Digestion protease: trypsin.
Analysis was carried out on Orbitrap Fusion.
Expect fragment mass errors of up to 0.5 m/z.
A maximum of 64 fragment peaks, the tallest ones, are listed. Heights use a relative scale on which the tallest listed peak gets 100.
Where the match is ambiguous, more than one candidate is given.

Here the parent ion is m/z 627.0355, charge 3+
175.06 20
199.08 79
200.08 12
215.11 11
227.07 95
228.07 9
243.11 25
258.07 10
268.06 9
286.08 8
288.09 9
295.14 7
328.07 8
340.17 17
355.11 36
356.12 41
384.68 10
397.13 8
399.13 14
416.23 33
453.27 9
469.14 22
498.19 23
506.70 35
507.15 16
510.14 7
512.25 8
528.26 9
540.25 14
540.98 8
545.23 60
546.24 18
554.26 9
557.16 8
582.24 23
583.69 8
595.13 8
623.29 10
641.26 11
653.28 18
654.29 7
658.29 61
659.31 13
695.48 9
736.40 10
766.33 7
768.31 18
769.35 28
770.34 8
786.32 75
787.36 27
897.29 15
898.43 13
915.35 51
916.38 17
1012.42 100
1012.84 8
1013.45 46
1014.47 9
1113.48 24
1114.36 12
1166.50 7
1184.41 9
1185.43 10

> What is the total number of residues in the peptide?
It contains 16 residues.

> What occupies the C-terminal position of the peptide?
R, that is, arginine.

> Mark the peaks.
mz,ion
175.06,y1 +R
288.09,y2 +I
416.23,y3 +Q
545.23,y4 +E
658.29,y5 +L
786.32,y6 +Q
915.35,y7 +E
1012.42,y8 +P
506.70,y8^2+
1113.48,y9 +T
557.16,y9^2+
1184.41,y10 +A
227.07,b2 +LL
340.17,b3 +I
453.27,b4 +L
582.24,b5 +E
695.48,b6 +L
766.33,b7 +A
399.13,y3-NH3
641.26,y5-NH3
768.31,y6-H2O
769.35,y6-NH3
1166.50,y10-H2O
583.69,y10-H2O^2+
199.08,a2
554.26,a5
546.24,y4 isotope
659.31,y5 isotope
787.36,y6 isotope
916.38,y7 isotope
1114.36,y9 isotope

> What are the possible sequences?
- LLILELATPEQLEQIR (99%)

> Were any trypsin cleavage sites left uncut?
Missed sites: 0.

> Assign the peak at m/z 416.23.
m/z 416.23: y3, the last 3 residues (QIR), charge 1+.

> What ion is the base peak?
The peak at m/z 1012.42 comes from y8, that is, the last 8 residues (PEQLEQIR), charge 1+.

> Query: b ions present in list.
b2, b3, b4, b5, b6 and b7.